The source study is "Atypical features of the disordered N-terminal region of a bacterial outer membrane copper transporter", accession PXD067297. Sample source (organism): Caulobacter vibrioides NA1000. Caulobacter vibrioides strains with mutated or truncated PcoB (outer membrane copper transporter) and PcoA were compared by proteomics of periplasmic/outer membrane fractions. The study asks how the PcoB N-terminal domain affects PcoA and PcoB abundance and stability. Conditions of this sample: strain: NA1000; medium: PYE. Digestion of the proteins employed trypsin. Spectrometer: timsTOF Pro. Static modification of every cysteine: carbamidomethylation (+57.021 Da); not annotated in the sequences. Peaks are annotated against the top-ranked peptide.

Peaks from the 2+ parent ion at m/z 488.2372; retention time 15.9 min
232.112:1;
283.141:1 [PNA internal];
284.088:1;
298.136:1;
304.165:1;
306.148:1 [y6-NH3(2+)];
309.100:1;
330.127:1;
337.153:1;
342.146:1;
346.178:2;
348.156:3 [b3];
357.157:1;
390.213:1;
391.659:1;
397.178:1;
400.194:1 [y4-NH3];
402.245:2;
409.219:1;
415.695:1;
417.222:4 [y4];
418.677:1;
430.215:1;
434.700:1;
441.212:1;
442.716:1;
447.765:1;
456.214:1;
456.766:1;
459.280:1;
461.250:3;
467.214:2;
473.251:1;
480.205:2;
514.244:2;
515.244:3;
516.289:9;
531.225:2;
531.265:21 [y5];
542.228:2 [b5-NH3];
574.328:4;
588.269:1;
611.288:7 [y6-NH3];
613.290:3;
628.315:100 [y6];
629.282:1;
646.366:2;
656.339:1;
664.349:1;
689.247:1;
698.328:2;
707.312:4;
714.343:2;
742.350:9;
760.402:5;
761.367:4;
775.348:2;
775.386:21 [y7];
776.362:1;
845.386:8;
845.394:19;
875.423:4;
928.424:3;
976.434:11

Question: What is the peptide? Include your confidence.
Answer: AEFPNANGR [confident]
Apparently also in the isolation window: VDDALNATR (2+, m/z 487.74): b3 330.127, y4 461.250, y7 760.402, y8 875.423